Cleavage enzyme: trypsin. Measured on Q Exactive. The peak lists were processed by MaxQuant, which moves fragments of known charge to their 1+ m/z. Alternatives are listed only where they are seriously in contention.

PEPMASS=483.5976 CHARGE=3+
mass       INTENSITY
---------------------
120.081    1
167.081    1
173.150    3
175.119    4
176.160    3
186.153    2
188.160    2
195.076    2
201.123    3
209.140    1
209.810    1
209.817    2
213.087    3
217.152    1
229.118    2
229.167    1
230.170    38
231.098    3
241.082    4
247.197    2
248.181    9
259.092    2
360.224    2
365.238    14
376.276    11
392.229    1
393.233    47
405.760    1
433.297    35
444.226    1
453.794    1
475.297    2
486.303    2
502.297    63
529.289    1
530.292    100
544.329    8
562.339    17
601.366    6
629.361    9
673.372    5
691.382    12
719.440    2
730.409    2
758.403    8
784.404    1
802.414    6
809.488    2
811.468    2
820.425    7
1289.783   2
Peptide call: [TMT6plex]-YHVEEEGK[TMT6plex] [99%]
Formula: C59[13C]8H103N13[15N]2O20; Mass error: -0.2 ppm; Order taken from the database: none
Annotation:
530.29,b2
502.30,a2
393.23,b1
230.17,intact tag
433.30,y2
562.34,y3
365.24,a1
691.38,y4
376.28,y1
629.36,b3
758.40,b4
544.33,y3-H2O
820.43,y5
601.37,a3
802.41,y5-H2O
673.37,y4-H2O
241.08,internal EE-H2O
231.10,internal EE-CO
201.12,internal VE-CO
229.12,internal VE
730.41,a4
259.09,internal EE
444.23,b5 2+
217.15,y2 2+